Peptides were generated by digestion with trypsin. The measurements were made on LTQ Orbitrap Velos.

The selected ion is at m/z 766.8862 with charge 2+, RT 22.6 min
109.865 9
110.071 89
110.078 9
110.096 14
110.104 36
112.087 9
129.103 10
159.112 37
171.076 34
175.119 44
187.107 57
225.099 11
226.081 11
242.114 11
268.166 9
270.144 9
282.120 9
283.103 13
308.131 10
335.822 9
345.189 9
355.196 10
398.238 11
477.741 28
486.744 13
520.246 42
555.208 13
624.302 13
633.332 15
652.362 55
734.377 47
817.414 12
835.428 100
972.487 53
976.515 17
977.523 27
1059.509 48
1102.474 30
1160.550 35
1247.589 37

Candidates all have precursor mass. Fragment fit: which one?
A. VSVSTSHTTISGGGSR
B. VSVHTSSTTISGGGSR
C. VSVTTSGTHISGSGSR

Answer: A
The b and y ion matches total 12 for A, 8 for B and 4 for C.

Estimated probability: 99%
Peak annotations: 110.071 is imm H; 112.087 is imm R-NH3; 159.112 is a2; 175.119 is y1; 187.107 is b2; 225.099 is int. SH; 268.166 is b3-H2O; 355.196 is b4-H2O; 477.741 is y10-H2O++; 486.744 is y10++; 520.246 is y6; 624.302 is y13++; 633.332 is y7; 734.377 is y8; 817.414 is y9-H2O; 835.428 is y9; 972.487 is y10; 1059.509 is y11; 1160.550 is y12; 1247.589 is y13